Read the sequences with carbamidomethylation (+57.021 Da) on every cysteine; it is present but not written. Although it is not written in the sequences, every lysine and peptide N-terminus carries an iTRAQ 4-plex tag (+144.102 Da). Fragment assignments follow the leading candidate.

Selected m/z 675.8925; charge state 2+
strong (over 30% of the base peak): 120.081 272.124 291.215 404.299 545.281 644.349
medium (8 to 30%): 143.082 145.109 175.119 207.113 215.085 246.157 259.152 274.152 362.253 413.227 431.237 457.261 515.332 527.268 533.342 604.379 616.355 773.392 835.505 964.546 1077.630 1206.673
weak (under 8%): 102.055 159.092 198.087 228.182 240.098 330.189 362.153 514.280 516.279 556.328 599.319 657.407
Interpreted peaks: 175.12 -> y1 +R | 835.51 -> y7 | 964.55 -> y8 +E | 1077.63 -> y9 +I | 274.15 -> b1 +E | 516.28 -> b3 +IE | 599.32 -> b4-H2O | 246.16 -> a1 | 102.06 -> immonium E | 120.08 -> immonium F | 145.11 -> whole tag
Putative IDs:
1. EIETFVSLLR (90%)
Mods: only the fixed ones
Chemical formula: C59[13C]3H103N14[15N]O18
Share of listed intensity explained: 23%
Bond coverage: 4 of 9
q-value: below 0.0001
Taxon: Mus musculus
Stretches of unproven order: T4-L9

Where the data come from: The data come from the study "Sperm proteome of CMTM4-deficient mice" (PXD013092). The sample comes from Mus musculus. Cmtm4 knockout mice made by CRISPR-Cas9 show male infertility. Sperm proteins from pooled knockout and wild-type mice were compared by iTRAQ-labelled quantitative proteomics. The sample: material: sperm; itraq mix: Cmtm4 knockout and wild type. For digestion, trypsin was used. The instrument in this experiment was Q Exactive.